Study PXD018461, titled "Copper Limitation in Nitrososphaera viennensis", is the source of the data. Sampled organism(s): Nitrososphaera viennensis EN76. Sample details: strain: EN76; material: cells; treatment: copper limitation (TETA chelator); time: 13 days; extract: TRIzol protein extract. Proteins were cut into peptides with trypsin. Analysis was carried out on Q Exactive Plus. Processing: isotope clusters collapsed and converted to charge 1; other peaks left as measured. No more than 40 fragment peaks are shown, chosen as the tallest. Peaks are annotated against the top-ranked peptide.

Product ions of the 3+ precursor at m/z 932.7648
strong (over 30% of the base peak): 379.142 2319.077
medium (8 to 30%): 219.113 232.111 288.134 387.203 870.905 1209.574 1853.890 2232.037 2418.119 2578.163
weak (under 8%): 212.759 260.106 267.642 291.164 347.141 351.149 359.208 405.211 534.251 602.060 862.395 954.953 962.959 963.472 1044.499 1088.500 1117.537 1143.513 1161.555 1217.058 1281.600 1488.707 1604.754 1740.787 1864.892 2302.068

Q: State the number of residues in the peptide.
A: 25 residues long.

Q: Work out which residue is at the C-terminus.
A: K (lysine).

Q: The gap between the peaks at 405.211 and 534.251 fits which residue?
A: It works out to 129.040, which fits glutamate (E) (residue mass 129.043).

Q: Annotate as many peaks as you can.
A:
y21: 2319.077
b3: 379.142
y20: 2232.037
b2: 219.113
C[+57.0215]V-CO internal: 232.111
y22^2: 1209.574
y22: 2418.119
y4-H2O: 387.203
y15^2: 870.905
y16: 1853.890
y23: 2578.163
y21-NH3: 2302.068
y15: 1740.787
y13: 1488.707
y18^2: 1044.499
a3: 351.149
y3: 291.164
y17^2: 962.959
y15-NH3^2: 862.395
y4: 405.211
C[+57.0215]V internal: 260.106
y5: 534.251

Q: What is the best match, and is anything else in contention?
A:
- FAC[+57.0215]VSGSYALHDNANWIRAEENSGK [very strong]

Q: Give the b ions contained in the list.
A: b2 and b3.